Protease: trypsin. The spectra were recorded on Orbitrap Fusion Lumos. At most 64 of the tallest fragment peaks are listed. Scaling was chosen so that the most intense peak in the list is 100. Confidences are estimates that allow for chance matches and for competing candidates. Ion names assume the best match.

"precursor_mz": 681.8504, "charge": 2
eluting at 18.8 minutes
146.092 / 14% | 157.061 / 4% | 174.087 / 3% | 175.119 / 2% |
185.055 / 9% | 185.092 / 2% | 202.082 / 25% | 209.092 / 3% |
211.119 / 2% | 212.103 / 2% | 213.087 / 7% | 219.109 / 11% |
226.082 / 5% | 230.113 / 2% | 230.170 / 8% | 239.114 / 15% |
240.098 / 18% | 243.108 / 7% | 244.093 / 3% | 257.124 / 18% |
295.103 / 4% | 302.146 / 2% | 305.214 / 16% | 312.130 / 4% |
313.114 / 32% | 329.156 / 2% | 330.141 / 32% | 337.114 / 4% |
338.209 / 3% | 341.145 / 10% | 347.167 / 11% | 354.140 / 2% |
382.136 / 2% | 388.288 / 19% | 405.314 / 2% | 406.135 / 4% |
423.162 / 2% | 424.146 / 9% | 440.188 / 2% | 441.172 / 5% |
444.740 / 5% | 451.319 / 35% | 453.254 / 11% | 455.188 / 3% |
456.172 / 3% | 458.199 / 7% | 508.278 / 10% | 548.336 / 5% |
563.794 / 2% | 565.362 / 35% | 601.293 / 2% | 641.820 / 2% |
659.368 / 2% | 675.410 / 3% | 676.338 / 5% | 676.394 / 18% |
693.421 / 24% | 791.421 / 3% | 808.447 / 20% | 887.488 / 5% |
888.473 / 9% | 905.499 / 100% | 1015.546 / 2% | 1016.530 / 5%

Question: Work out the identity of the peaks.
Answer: {"y1": 451.319, "y2": 565.362, "y3": 693.421, "y4": 808.447, "y5": 905.499, "y5²⁺": 453.254, "b2": 202.082, "b3": 330.141, "b4": 458.199, "y2-NH3": 548.336, "y3-H2O": 675.410, "y3-NH3": 676.394, "y4-NH3": 791.421, "y5-H2O": 887.488, "y5-NH3": 888.473, "y5-NH3²⁺": 444.740, "y6-H2O": 1015.546, "y6-NH3": 1016.530, "y6-H2O²⁺": 508.278, "b2-NH3": 185.055, "b3-H2O": 312.130, "b3-NH3": 313.114, "b4-H2O": 440.188, "b4-NH3": 441.172, "a2": 174.087, "a3": 302.146, "internal PD-CO": 185.092, "internal PD": 213.087, "internal NQ": 243.108, "internal DQ": 244.093, "internal QQ": 257.124, "internal QPD": 341.145, "internal PDQN": 455.188, "cleaved tag": 305.214}

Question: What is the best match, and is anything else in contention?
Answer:
1) SNQQPDQNK[TMTpro], confident, 99%

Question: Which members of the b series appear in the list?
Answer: b2, b3 and b4.

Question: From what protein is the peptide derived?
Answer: KIAA0040 (4930523C07Rik, Q8CE67), residues 58 to 66.